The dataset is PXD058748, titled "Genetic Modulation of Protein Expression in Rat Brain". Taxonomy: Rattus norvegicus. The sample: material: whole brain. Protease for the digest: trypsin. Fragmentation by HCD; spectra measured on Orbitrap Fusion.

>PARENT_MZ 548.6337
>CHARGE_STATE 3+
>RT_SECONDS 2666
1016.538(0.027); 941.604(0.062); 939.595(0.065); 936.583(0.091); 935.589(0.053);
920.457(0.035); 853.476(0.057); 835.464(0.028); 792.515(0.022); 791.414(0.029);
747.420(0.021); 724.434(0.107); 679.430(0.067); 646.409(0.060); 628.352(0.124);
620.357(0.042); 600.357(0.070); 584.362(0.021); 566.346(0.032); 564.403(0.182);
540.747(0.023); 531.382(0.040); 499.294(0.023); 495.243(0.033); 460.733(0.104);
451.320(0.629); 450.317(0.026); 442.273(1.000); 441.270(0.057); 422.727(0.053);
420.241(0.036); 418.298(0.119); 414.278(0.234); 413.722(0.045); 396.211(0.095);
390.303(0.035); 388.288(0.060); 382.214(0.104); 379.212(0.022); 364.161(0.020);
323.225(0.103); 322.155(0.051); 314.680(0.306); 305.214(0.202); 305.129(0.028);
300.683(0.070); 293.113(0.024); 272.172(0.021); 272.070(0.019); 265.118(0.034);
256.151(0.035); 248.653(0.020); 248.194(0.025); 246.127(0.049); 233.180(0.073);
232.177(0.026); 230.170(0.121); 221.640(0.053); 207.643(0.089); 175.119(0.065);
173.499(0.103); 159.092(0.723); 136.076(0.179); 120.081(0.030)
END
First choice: [TMTpro]-HWYEC[Carbamidomethyl]LK[TMTpro]
How sure: 0.99
Modifications: a TMTpro tag on the N-terminus, carbamidomethylation on C5 and a TMTpro tag on K7
Elemental formula: C64[13C]14H116N14[15N]4O18S
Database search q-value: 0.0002
Source protein: Rabphilin-3A (Rph3a, P47709)
Taxon: Rattus norvegicus
Annotated peaks: 451.320 y1 | 564.403 y2 | 724.434 y3 | 853.476 y4 | 1016.538 y5 | 442.273 b1 | 221.640 b1^2+ | 628.352 b2 | 314.680 b2^2+ | 791.414 b3 | 396.211 b3^2+ | 920.457 b4 | 460.733 b4^2+ | 540.747 b5^2+ | 835.464 y4-18 | 414.278 a1 | 600.357 a2 | 265.118 int YE-28 | 293.113 int YE | 136.076 Imm-Y | 159.092 Imm-W | 305.214 cleaved tag